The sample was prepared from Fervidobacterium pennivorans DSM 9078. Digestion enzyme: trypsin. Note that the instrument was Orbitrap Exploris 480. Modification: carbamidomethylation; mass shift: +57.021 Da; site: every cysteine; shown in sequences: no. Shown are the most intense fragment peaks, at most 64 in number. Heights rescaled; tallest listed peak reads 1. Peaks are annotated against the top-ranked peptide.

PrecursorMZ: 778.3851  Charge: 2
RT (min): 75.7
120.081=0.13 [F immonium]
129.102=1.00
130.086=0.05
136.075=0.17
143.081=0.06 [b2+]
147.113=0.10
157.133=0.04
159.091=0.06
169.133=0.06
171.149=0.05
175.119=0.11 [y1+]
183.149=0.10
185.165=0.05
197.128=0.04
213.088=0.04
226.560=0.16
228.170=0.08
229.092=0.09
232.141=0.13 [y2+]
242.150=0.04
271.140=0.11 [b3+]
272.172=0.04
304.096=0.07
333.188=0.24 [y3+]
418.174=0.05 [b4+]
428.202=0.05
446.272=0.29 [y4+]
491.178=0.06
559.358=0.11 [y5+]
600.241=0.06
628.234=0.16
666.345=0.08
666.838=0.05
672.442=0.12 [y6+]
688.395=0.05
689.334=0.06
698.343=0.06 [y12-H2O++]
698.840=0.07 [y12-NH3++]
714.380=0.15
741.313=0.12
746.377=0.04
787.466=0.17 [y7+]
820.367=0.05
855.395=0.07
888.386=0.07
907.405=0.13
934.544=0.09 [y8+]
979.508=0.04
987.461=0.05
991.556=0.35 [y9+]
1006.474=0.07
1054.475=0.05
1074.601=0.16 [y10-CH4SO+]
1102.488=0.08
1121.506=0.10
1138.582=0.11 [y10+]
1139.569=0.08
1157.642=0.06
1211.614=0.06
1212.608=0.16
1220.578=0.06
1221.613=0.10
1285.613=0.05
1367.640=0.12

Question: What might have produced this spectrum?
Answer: AAQM(ox)M(ox)GFDLILTGR (firm)
Likely interfering peptide: KVPDYDHIFVDVSMNQNWK/3 at m/z 779.04, with y1+ 147.11, b2+ 228.17, y5+ 689.33, b7+ 855.40, y7+ 907.41, y8+ 1006.47, y9+ 1121.51, y10+ 1220.58, y11+ 1367.64